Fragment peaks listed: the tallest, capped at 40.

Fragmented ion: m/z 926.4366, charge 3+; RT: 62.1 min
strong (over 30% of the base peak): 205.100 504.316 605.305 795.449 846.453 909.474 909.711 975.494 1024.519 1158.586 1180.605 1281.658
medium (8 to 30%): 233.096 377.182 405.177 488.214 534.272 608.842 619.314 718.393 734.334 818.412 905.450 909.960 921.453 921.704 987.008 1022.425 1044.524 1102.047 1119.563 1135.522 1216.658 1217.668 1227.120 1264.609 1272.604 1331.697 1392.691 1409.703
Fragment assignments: 504.316 [y4]; 795.449 [y7]; 1024.519 [y9]; 1180.605 [y11]; 1281.658 [y12]; 1409.703 [y13]; 1272.604 [y23^2+]; 233.096 [b2]; 1392.691 [y13-NH3]; 205.100 [a2]; 405.177 [internal PSGY]
Proposed peptide: MTPSGYTLDQC[Carbamidomethyl]IQTGVDNPGHPFIK with an M+1 precursor (confidence 85%)
PTMs: carbamidomethylation on C11
Chemical formula: C121H186N32O39S2
Share of listed intensity explained: 40%
Observed mass: 2776.288 Da (M+1 peak)
Residues the ladder does not order: M1-T2, P3-I12, G15-V16, D17-N18, P19-H21, P22-K25

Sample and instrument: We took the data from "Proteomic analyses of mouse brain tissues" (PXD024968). Material from Mus musculus was analysed. Protease used: trypsin. Peptides were fragmented with HCD and the spectra were recorded on Q Exactive HF.